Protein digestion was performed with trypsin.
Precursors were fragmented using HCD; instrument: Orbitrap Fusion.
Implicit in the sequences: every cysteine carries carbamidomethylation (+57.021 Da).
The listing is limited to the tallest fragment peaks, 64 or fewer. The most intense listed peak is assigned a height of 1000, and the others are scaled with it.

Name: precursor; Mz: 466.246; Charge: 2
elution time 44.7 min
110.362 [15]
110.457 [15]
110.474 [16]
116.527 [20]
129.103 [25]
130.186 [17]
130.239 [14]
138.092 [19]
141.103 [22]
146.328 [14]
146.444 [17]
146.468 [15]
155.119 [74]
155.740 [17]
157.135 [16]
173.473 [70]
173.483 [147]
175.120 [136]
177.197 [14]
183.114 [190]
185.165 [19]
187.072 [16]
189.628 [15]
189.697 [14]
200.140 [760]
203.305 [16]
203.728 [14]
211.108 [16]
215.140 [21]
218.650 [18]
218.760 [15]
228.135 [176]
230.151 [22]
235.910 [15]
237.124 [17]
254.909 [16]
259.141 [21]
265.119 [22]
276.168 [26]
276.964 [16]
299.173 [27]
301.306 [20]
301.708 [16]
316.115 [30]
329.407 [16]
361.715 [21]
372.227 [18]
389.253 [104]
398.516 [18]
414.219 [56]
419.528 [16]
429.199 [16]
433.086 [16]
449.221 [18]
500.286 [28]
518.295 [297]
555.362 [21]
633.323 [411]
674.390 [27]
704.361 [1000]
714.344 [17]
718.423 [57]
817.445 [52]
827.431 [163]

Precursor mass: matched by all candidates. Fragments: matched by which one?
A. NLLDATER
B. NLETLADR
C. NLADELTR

C, NLADELTR. Totals of matched b and y ions: 4 for A, 4 for B and 9 for C.

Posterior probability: 99%
Interpreted peaks:
  175.12 y1
  187.07 AD internal
  200.14 a2
  211.11 b2-NH3
  215.14 LT internal
  228.14 b2
  259.14 y2-NH3
  276.17 y2
  299.17 b3
  316.12 ADE internal
  372.23 y3-NH3
  389.25 y3
  429.20 LADE internal
  500.29 y4-H2O
  518.30 y4
  633.32 y5
  704.36 y6
  817.45 y7